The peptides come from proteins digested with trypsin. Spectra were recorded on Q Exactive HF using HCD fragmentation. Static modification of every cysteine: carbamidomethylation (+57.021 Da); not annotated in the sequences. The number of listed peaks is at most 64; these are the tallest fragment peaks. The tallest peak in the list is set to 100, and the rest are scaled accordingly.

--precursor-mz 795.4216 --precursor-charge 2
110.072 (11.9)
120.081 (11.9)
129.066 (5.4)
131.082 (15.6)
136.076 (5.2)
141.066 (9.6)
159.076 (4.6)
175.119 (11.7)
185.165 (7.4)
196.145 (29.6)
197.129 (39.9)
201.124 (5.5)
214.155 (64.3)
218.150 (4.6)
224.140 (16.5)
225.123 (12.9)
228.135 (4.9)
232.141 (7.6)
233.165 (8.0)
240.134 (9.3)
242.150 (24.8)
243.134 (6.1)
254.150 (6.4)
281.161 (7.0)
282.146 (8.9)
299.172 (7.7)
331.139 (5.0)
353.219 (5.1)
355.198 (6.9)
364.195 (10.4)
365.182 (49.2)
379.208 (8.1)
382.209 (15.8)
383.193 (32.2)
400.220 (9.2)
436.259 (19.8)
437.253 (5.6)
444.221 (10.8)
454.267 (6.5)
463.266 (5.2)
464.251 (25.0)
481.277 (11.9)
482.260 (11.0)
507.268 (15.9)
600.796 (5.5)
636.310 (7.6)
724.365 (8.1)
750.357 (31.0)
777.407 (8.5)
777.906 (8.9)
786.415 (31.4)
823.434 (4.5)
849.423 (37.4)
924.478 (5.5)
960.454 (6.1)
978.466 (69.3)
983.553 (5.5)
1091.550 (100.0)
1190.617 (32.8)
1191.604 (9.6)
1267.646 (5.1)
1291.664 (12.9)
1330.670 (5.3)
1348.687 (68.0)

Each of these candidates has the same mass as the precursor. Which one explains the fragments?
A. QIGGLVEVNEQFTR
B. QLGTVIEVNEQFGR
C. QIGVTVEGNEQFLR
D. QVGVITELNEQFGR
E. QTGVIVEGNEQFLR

Best fit: B
b and y ions matched in the spectrum: 5 for A, 15 for B, 6 for C, 7 for D and 2 for E.

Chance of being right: 0.99
Fragment annotation:
- imm F, 120.081
- internal-GT-CO, 131.082
- internal-GT-H2O, 141.066
- internal-GT, 159.076
- y1, 175.119
- internal-TV, 201.124
- a2, 214.155
- b2-H2O, 224.140
- b2-NH3, 225.123
- y2, 232.141
- b2, 242.150
- internal-IE, 243.134
- b3-H2O, 281.161
- b3-NH3, 282.146
- b3, 299.172
- y3, 379.208
- b4-H2O, 382.209
- b4-NH3, 383.193
- b4, 400.220
- b5-H2O, 481.277
- b5-NH3, 482.260
- y4, 507.268
- y5, 636.310
- y6, 750.357
- parent-H2O++, 786.415
- y7, 849.423
- y8-H2O, 960.454
- y8, 978.466
- y9, 1091.550
- y10, 1190.617
- y11, 1291.664
- y12-H2O, 1330.670
- y12, 1348.687